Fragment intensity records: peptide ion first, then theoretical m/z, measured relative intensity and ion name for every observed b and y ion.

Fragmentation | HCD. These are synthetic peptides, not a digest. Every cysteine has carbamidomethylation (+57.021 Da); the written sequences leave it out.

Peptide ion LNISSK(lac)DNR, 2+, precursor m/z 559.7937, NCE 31
175.119  19 "y1"
228.134  100 "b2"
289.162  22 "y2"
302.656  1 "y4++"
341.218  7 "b3"
346.172  1 "y5++"
358.203  2 "b6++"
389.688  1 "y6++"
404.189  9 "y3"
428.250  2 "b4"
446.230  2 "y7++"
503.252  1 "y8++"
604.305  9 "y4"
691.337  37 "y5"
715.398  1 "b6"
778.369  88 "y6"
830.425  1 "b7"
891.453  45 "y7"
1005.496  15 "y8"

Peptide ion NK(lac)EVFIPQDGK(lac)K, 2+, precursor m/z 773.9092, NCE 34
147.113  6 "y1"
315.166  58 "b2"
347.229  3 "y2"
404.250  25 "y3"
429.240  4 "y7++"
444.209  32 "b3"
519.277  10 "y4"
543.277  11 "b4"
647.336  2 "y5"
690.346  2 "b5"
744.389  100 "y6"
803.430  2 "b6"
857.473  14 "y7"
1004.541  15 "y8"
1103.609  12 "y9"
1232.652  10 "y10"

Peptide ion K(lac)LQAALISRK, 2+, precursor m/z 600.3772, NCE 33
147.113  100 "y1"
314.207  33 "b2"
442.266  45 "b3"
513.303  28 "b4"
584.340  60 "b5"
697.424  54 "b6"
810.508  14 "b7"

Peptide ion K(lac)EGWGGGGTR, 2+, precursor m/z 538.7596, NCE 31
175.119  100 "y1"
330.166  27 "b2"
387.187  26 "b3"
390.210  8 "y4"
438.702  2 "y9++"
447.231  8 "y5"
504.252  47 "y6"
573.267  4 "b4"
630.288  9 "b5"
690.332  17 "y7"
747.353  67 "y8"
801.353  3 "b8"
876.396  24 "y9"

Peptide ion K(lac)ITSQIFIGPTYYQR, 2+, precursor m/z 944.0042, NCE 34
175.119  26 "y1"
303.178  7 "y2"
314.207  41 "b2"
415.255  31 "b3"
466.241  10 "y3"
499.259  2 "y8++"
502.287  3 "b4"
502.295  3 "b8++"
629.304  5 "y4"
630.346  6 "b5"
743.430  6 "b6"
827.405  23 "y6"
884.426  100 "y7"
890.498  2 "b7"
997.510  37 "y8"
1144.579  90 "y9"
1257.663  42 "y10"
1385.721  16 "y11"
1472.753  22 "y12"
1573.801  43 "y13"